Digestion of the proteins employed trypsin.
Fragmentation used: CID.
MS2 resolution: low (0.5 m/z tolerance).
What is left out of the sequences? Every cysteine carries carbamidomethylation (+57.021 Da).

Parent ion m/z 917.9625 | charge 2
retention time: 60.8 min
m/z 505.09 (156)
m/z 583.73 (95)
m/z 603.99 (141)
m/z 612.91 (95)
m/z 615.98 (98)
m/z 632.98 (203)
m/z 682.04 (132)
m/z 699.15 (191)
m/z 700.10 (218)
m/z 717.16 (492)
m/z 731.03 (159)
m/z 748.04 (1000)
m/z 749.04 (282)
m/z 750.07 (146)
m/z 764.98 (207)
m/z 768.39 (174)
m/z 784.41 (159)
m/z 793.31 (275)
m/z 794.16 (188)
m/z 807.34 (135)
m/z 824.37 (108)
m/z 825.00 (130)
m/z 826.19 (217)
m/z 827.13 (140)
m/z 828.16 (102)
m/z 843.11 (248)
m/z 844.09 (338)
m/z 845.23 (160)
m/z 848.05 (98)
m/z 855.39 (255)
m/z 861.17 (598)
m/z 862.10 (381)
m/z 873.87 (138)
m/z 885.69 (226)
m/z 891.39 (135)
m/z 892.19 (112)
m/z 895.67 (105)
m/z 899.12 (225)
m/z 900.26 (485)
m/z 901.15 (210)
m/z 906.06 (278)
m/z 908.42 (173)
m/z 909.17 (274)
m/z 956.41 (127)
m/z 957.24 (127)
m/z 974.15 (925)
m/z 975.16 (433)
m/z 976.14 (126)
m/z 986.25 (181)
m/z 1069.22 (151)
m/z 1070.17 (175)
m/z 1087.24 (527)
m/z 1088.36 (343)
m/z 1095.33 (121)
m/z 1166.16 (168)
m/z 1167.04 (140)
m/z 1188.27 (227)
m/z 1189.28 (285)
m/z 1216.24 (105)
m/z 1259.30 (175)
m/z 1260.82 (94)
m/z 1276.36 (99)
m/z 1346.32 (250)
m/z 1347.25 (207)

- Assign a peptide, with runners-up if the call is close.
  FNNLSATILIDQGDADK
Conf.: firm, 99%

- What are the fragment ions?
    632.98 y6+
  974.15 y9+
  1087.24 y10+
  1188.27 y11+
  1259.30 y12+
  1346.32 y13+
  615.98 y6-NH3+
  957.24 b9-NH3+
  731.03 b7-NH3+ or y7-NH3+
  748.04 y7+ or b7+
  843.11 b8-H2O+ or y8-H2O+
  861.17 y8+ or b8+
  1069.22 y10-H2O+ or b10-H2O+
  975.16 y9+ iso1
  1088.36 y10+ iso1
  1347.25 y13+ iso1

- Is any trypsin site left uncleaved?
  Zero missed sites.